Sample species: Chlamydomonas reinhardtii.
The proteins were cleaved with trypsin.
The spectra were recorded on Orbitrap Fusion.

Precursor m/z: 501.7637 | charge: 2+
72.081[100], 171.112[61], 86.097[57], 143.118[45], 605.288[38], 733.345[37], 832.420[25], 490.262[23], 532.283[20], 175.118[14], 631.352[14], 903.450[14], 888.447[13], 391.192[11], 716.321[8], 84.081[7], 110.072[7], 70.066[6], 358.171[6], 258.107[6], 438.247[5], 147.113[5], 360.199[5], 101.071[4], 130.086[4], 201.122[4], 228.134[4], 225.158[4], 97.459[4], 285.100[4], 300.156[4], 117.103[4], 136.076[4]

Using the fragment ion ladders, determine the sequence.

Taking the precursor at m/z 501.7637 with its charge of 2+, we get a neutral mass of 1001.513 Da.

y series (read from the C-terminus; start 19.018, water plus a proton):
y1 175.118: +156.100 = R
y3 391.192: +216.074 = a mass that would fit C + L/I, or D + T, or E + S
y4 490.262: +99.070 = V
y5 605.288: +115.026 = D
y6 733.345: +128.057 = Q
y7 832.420: +99.075 = V
y8 903.450: +71.030 = A
Going from the last y ion to the whole peptide (MH+): 99.07 = V

Reading, N- to C-terminus: VAVQDV[216.074]R (unresolved stretches are given as masses).

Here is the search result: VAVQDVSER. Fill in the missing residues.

The gap of 216.074 is SE, calculated 216.075.
The whole peptide comes to 1001.514 Da, against 1001.513 measured.

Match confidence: confident
Fragment matches: 72.081: immonium V, 101.071: immonium Q, 143.118: a2+, 171.112: b2+, 175.118: y1+, 228.134: internal-VQ, 358.171: y6-H2O++, 391.192: y3+, 490.262: y4+, 605.288: y5+, 716.321: y6-NH3+, 733.345: y6+, 832.420: y7+, 903.450: y8+